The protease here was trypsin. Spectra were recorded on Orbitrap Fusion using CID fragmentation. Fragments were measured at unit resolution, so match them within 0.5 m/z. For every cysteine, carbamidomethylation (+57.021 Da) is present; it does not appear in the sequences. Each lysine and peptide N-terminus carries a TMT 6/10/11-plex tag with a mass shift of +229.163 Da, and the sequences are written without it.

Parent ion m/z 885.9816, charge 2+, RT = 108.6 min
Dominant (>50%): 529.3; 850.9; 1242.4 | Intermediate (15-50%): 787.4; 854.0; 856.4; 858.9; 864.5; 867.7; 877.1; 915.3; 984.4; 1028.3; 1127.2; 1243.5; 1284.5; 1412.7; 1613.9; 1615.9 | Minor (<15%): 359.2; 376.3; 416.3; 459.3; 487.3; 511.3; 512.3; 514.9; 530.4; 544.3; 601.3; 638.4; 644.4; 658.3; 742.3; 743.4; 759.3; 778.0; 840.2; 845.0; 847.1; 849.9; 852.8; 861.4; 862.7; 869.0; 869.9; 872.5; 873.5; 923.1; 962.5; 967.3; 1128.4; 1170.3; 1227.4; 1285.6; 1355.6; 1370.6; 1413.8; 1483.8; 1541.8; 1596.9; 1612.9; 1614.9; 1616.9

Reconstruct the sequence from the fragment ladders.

Converting the precursor at m/z 885.9816 (2+) to neutral mass gives 1769.949 Da.

Stepping through the y ions from the C-terminus, beginning from water plus a proton (19.018):
y? 529.3: +510.3 = a stretch that the mass alone does not identify
y? 644.4: +115.1 = D
y? 743.4: +99.0 = V
y? 856.4: +113.0 = L/I
y? 984.4: +128.0 = Q
y? 1227.4: +243.0 = maybe D + Q, or E + N, or G + W, or R + S; order not shown
y? 1284.5: +57.1 = G
y? 1355.6: +71.1 = A
y? 1412.7: +57.1 = G
MH+ - last y ion: 358.3 = E with the terminal +229.16

For the b series, read from the N-terminus and start from a proton (1.007):
b1 359.2: +358.2 = E with the terminal +229.16
b2 416.3: +57.1 = G
b3 487.3: +71.0 = A
b4 544.3: +57.0 = G
b5 601.3: +57.0 = G
b6 658.3: +57.0 = G
b7 787.4: +129.1 = E
b8 915.3: +127.9 = Q
b9 1028.3: +113.0 = L/I
b11 1242.4: +214.1 = maybe D + V, or L/I + T; order not shown
b12 1370.6: +128.2 = Q
b13 1483.8: +113.2 = L/I
b14 1596.9: +113.1 = L/I
The whole peptide (MH+ - H2O) lies 156.0 above the last b ion, matching R

For the matched peptide, EGAGGGEQLVDQLIR, the calculated mass is 1769.947 Da. Telling L from I takes more than these masses.

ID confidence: 99%
Identified fragments: y4 = 529.3, y5 = 644.4, y6 = 743.4, y7 = 856.4, y8 = 984.4, y11 = 1227.4, y12 = 1284.5, y13 = 1355.6, y14 = 1412.7, b1 = 359.2, b2 = 416.3, b3 = 487.3, b4 = 544.3, b5 = 601.3, b6 = 658.3, b7 = 787.4, b8 = 915.3, b9 = 1028.3, b11 = 1242.4, b12 = 1370.6, b13 = 1483.8, b14 = 1596.9, y4-H2O = 511.3, y8-NH3 = 967.3, a3 = 459.3, a7 = 759.3, parent-H2O^2+ = 877.1, y4 isotope = 530.4, b11 isotope = 1243.5, y12 isotope = 1285.6, y14 isotope = 1413.8